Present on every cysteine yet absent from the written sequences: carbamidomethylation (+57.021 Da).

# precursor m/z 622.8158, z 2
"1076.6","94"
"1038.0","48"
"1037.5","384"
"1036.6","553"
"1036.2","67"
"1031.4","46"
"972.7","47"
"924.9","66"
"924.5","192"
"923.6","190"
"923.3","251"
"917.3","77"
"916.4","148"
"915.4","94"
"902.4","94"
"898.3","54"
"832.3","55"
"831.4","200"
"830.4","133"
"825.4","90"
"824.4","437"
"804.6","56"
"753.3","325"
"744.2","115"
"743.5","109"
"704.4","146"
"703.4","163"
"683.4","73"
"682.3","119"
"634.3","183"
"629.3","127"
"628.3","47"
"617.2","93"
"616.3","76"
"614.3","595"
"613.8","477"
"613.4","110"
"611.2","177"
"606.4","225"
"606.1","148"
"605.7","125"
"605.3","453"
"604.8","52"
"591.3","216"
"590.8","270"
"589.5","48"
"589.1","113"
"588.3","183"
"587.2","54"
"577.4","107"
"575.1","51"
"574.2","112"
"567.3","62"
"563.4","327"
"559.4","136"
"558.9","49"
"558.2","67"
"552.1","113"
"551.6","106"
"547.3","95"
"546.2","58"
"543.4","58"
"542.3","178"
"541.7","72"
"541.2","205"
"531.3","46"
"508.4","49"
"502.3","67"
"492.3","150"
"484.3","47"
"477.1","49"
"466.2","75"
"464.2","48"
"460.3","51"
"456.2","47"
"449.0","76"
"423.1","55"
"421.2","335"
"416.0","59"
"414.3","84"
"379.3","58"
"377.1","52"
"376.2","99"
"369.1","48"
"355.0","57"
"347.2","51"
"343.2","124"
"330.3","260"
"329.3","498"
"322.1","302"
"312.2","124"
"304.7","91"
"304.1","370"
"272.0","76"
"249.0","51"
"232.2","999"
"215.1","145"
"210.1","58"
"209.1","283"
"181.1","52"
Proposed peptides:
#1 HAIVAAASTM(ox)EK: confident, 99%
Mods: oxidation on M10 | Molecular formula: C52H89N15O18S | Monoisotopic mass: 1243.6231 Da | Precursor error: -4.8 ppm | Protein match: Large ribosomal subunit protein uL18c (AB1Y20_009678, A0AB34K4W4) | Precursor neutral mass: 1243.617 Da | Order not shown by the fragments: H1-A2, S8-T9, M10-K12
Assignments:
a2 181.1
b2 209.1
b3-H2O 304.1
b3 322.1
b4 421.2
y3 423.1
a5 464.2
b5 492.3
b6 563.4
y5 611.2
precursor-H2O++ 613.8
b7-H2O 616.3
b7 634.3
y6 682.3
b8-H2O 703.4
y7 753.3
y8 824.4
y8 M+1 825.4
y9 923.3
y10 1036.6
y10 M+1 1037.5

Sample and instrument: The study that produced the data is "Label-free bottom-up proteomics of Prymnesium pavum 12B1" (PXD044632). The material is from Prymnesium parvum. The digestion used trypsin. Spectra were recorded on Orbitrap Fusion using CID fragmentation. The fragment scans are low resolution (about ±0.5 m/z).